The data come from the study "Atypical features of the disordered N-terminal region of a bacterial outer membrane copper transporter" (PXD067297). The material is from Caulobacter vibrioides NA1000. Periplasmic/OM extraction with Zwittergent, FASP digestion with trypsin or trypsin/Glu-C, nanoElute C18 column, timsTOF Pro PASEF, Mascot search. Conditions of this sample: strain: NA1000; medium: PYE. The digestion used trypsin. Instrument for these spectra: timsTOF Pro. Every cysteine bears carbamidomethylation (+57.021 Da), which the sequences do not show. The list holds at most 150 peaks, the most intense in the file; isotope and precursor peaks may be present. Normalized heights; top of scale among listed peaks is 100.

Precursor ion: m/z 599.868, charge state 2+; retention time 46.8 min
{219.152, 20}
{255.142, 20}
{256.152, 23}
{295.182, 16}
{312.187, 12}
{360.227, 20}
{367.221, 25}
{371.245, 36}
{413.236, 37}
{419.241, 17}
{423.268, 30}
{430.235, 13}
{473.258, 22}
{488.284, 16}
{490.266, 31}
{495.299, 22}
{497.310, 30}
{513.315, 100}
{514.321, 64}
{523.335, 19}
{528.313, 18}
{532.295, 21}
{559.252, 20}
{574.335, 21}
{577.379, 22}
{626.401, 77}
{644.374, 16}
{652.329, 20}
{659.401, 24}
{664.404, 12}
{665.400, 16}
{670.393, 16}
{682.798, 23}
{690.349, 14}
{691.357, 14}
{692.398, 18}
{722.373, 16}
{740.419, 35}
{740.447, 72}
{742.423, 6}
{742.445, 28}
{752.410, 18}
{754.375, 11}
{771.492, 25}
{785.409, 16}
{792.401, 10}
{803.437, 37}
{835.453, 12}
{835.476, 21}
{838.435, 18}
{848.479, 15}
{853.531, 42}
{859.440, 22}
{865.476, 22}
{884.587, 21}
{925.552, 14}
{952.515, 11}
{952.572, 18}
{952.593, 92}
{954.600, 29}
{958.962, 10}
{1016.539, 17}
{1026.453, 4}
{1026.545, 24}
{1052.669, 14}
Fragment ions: 371.245 (y3 +VPR), 513.315 (y5 +AA), 626.401 (y6 +L), 740.447 (y7 +N), 853.531 (y8 +I), 952.593 (y9 +V), 255.142 (y2-NH3), 219.152 (a2), 514.321 (y5 M+1)
Leading candidate: FVVINLAAVPR
Match confidence: 99%
PTMs: none | Bond coverage: 6 of 10 | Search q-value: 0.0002 | From protein: DNA-binding transcriptional regulator NtrC (ntrC, A0A0H3C8A1) | Protein positions: 196-206 | Protein's organism: Caulobacter vibrioides